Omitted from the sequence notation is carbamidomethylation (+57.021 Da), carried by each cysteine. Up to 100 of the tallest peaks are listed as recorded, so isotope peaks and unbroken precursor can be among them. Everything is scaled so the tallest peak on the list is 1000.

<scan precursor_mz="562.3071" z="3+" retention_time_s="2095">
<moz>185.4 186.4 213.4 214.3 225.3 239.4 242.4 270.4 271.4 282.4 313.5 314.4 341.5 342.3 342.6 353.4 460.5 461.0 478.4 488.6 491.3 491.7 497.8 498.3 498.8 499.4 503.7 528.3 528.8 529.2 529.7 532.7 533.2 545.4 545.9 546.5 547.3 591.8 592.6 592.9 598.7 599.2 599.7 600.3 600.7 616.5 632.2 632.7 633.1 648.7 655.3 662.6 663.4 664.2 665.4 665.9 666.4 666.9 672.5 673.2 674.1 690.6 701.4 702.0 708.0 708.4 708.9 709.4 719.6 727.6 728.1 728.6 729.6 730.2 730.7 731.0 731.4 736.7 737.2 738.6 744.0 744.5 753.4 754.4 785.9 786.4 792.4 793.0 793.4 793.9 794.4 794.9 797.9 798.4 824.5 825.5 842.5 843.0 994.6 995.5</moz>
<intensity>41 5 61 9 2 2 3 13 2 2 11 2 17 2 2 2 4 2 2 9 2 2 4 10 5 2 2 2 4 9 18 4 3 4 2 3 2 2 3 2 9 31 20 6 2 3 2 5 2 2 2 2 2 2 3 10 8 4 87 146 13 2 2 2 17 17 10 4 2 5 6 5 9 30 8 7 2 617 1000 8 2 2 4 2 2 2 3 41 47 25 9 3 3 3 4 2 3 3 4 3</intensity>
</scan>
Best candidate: VLQM(+15.99)QVAGELKAEPR, probable, 90%
Chemical formula: C72H125N21O23S
Mass error: +1.0 ppm
Bond coverage: 3 of 14
Taxon: Homo sapiens
Measured neutral mass: 1683.899 Da
Order taken from the database: M4-R15
Fragment matches: 185.4 [a2]; 213.4 [b2]; 673.2 [y12^2]; 737.2 [y13^2]; 793.4 [y14^2]

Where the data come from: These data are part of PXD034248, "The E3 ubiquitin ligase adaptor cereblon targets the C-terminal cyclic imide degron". Organism: Homo sapiens. Digested with trypsin. Fragmentation method: CID. Low-resolution MS/MS; allow 0.5 m/z on fragment masses.